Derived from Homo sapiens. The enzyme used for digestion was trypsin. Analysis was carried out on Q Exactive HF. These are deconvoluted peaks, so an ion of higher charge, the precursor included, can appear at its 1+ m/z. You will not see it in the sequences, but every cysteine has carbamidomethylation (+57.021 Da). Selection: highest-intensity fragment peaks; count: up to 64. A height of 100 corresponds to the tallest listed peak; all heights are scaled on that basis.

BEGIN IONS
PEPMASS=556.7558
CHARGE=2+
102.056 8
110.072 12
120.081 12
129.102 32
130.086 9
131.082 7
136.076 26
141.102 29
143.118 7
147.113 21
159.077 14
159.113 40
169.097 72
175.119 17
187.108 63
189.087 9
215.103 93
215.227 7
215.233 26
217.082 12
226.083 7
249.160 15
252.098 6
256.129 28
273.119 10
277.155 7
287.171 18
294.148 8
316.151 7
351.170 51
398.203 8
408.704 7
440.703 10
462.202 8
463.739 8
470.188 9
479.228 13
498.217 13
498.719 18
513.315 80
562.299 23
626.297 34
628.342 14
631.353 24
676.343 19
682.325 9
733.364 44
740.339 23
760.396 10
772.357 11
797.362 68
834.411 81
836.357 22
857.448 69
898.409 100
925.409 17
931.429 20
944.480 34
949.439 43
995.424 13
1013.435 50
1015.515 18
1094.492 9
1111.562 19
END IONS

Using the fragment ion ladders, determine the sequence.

The precursor appears at m/z 556.7558 with charge 2+; its neutral mass is 1111.497 Da.

Take water plus a proton (19.018) as the start and read the y series from the C-terminus:
y1 147.113: +128.095 = K
y2 294.148: +147.035 = M(+15.99)
y3 351.170: +57.022 = G
y4 479.228: +128.058 = Q
y5 626.297: +147.069 = F
y6 740.339: +114.042 = N
y7 797.362: +57.023 = G
y8 898.409: +101.047 = T
y9 1013.435: +115.026 = D
MH+ minus the last y ion: 99.07 = V

Starting from a proton (1.007), the b series reads from the N-terminus:
b2 215.103: +214.096 = a gap (could be D + V, in either order)
b3 316.151: +101.048 = T

Answer: the peptide is VDTGNFQGM(ox)K, with calculated mass 1111.497 Da.

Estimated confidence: 0.99
Annotated peaks:
- 120.081: imm F
- 129.102: y1-H2O+
- 130.086: y1-NH3+
- 147.113: y1+
- 187.108: a2+
- 215.103: b2+
- 273.119: internal TGN
- 287.171: y3-CH4SO+
- 294.148: y2+
- 316.151: b3+
- 351.170: y3+
- 440.703: y8-H2O++
- 462.202: y4-NH3+
- 470.188: b5-NH3+
- 479.228: y4+
- 498.217: y9-H2O++
- 562.299: y5-CH4SO+
- 626.297: y5+
- 676.343: y6-CH4SO+
- 733.364: y7-CH4SO+
- 740.339: y6+
- 797.362: y7+
- 834.411: y8-CH4SO+
- 898.409: y8+
- 949.439: y9-CH4SO+
- 995.424: y9-H2O+
- 1013.435: y9+